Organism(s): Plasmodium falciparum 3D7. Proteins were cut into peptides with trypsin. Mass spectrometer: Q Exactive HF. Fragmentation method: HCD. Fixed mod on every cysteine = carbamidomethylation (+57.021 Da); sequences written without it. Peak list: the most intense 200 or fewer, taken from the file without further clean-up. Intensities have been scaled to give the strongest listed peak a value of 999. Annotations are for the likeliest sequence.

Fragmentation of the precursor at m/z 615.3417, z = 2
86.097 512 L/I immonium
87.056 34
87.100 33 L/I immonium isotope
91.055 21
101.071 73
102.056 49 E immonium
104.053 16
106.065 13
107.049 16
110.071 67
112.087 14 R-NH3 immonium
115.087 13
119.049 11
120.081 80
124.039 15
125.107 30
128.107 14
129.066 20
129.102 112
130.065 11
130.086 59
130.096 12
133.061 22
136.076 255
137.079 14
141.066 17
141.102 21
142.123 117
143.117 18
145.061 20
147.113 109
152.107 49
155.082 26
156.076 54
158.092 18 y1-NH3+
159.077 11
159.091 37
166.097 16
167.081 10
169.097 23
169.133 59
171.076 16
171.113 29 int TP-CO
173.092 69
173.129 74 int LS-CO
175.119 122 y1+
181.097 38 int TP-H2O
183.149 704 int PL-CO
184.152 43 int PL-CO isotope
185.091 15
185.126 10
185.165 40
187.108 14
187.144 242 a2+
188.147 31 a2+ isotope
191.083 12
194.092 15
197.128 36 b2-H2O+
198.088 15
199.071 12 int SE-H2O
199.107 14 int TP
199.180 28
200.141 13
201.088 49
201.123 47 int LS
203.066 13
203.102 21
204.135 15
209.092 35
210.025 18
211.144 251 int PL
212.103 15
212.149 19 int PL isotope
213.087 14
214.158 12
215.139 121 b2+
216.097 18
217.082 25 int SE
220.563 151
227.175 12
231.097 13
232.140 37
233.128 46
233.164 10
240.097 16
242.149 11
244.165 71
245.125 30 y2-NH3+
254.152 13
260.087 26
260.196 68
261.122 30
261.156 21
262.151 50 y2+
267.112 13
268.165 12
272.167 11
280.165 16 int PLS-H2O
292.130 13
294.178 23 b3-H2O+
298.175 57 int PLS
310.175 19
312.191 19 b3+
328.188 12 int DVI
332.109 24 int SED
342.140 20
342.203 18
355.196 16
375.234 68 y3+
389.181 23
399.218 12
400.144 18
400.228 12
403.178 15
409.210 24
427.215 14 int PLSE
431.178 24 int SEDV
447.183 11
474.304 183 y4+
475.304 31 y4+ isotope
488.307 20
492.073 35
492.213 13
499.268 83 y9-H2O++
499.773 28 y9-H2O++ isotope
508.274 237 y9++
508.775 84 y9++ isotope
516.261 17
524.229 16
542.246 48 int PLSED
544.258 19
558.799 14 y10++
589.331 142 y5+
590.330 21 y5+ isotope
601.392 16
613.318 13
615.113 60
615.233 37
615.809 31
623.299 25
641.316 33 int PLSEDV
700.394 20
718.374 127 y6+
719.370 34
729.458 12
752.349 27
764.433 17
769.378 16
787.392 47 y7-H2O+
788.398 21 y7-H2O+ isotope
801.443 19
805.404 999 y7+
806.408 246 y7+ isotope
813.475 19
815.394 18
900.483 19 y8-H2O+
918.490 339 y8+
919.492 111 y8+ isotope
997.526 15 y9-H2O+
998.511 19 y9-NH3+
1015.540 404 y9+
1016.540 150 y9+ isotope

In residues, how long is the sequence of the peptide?
11 residues long.

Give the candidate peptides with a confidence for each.
- LTPLSEDVISR [99%]